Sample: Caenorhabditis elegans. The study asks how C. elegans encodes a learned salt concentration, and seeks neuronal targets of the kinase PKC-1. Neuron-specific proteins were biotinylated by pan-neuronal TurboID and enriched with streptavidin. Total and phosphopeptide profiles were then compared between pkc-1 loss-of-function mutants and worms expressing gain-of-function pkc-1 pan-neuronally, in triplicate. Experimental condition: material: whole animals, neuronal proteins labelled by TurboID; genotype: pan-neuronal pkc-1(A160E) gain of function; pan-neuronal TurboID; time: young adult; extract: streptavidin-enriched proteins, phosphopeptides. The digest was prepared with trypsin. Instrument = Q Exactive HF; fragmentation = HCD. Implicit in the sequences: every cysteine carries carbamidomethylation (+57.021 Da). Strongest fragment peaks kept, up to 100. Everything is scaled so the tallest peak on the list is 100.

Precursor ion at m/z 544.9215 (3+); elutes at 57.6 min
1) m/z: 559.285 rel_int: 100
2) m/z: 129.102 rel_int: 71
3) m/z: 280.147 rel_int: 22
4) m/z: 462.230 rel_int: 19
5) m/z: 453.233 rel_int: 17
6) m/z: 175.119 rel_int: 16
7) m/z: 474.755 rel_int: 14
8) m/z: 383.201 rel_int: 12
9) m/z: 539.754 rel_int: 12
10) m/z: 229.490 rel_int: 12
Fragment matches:
m/z 175.119: y1
m/z 462.230: y4
m/z 559.285: y5
m/z 280.147: y5^2
m/z 383.201: b7^2
m/z 453.233: b9-H3PO4^2
Possible identities:
1. VHRGEVSAS[+79.9663]APASER | medium, 65%
2. VHRGEVS[+79.9663]ASAPASER | very low, 25%
The fragments leave the site open.
Source protein: Mothers against decapentaplegic homolog (tag-68, G5EDS9); Protein positions: 355-369; Protein's organism: Caenorhabditis elegans; Measured neutral mass: 1631.743 Da